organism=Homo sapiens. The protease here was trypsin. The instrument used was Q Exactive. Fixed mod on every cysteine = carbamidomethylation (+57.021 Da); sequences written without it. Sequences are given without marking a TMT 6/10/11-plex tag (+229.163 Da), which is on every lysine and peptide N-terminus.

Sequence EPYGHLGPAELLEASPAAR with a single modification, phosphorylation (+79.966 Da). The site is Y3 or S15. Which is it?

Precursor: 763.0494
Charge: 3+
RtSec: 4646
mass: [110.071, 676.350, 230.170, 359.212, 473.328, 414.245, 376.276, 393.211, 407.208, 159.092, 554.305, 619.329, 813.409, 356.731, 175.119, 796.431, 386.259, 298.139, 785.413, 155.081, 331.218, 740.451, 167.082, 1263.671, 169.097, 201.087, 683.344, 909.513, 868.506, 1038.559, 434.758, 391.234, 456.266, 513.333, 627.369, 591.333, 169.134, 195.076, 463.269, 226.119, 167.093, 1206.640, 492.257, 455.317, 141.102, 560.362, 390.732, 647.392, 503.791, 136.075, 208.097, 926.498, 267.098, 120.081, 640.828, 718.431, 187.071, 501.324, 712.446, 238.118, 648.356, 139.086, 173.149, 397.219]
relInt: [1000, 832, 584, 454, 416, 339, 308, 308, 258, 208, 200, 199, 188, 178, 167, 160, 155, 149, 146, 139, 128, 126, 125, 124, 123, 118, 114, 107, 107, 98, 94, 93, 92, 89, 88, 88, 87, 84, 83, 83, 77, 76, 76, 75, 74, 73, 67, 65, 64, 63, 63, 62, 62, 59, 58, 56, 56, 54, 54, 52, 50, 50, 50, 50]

The modification is assigned to S15: EPYGHLGPAELLEAS[Phospho]PAAR. It is S15, and not Y3, that fits b5²⁺ at 407.208, b3 at 619.329 and b4 at 676.350.

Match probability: 0.99
Identified fragments: 175.119 [y1], 414.245 [y4], 359.212 [b1], 456.266 [b2], 619.329 [b3], 676.350 [b4], 813.409 [b5], 407.208 [b5²⁺], 926.498 [b6], 492.257 [b7²⁺], 640.828 [b10²⁺], 397.219 [y4-NH3], 554.305 [y6-H3PO4], 683.344 [y7-H3PO4], 796.431 [y8-H3PO4], 909.513 [y9-H3PO4], 1038.559 [y10-H3PO4], 1206.640 [y12-H3PO4], 1263.671 [y13-H3PO4], 331.218 [a1], 591.333 [a3], 648.356 [a4], 785.413 [a5], 141.102 [int. PA-CO], 155.081 [int. GP], 169.097 [int. PA], 201.087 [int. AE], 226.119 [int. GPA], 298.139 [int. PAE], 110.071 [H immonium], 136.075 [Y immonium], 230.170 [cleaved tag]